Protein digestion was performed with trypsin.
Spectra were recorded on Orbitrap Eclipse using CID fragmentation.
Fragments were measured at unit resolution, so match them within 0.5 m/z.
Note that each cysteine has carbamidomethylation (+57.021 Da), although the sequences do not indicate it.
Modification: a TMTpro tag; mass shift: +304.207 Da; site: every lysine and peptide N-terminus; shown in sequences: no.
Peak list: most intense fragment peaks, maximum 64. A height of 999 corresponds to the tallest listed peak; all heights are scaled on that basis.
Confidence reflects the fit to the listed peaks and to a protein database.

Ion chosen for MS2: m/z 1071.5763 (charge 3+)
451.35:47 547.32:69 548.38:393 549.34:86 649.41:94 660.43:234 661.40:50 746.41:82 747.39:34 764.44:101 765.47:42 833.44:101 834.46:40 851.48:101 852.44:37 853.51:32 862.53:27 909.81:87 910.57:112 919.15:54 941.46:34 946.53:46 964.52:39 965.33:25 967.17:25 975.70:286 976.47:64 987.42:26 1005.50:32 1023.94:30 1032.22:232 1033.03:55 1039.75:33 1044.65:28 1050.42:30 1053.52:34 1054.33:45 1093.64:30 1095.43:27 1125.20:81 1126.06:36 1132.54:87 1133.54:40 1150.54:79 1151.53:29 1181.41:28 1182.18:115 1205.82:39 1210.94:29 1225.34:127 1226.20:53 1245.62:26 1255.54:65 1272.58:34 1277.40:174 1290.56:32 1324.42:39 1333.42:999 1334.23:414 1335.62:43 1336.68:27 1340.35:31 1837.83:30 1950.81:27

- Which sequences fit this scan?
    EILPFTSENWDSLLLGELSDTPK (99%)

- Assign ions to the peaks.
  451.35 [y1] | 548.38 [y2] | 649.41 [y3] | 764.44 [y4] | 851.48 [y5] | 964.52 [y6] | 1093.64 [y7] | 1150.54 [y8] | 1277.40 [y20^2] | 547.32 [b2] | 660.43 [b3] | 1005.50 [b6] | 1335.62 [b9] | 862.53 [b12^2] | 919.15 [b13^2] | 975.70 [b14^2] | 1032.22 [b15^2] | 1125.20 [b17^2] | 1225.34 [b19^2] | 1333.42 [b21^2] | 746.41 [y4-H2O] | 833.44 [y5-H2O] | 946.53 [y6-H2O] | 1132.54 [y8-H2O] | 1245.62 [y9-H2O] | 909.81 [b13-H2O^2] | 549.34 [y2 13C] | 661.40 [b3 13C] | 765.47 [y4 13C] | 852.44 [y5 13C] | 965.33 [y6 13C] | 1133.54 [y8-H2O 13C] | 1151.53 [y8 13C] | 1336.68 [b9 13C]

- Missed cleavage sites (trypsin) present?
  There are none.

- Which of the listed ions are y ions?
  y1, y2, y3, y4, y5, y6, y7, y8 and y20.

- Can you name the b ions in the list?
  b2, b3, b6, b9, b12, b13, b14, b15, b17, b19 and b21.

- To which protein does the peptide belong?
  PHD finger protein 1 (PHF1, O43189), residues 276 to 298.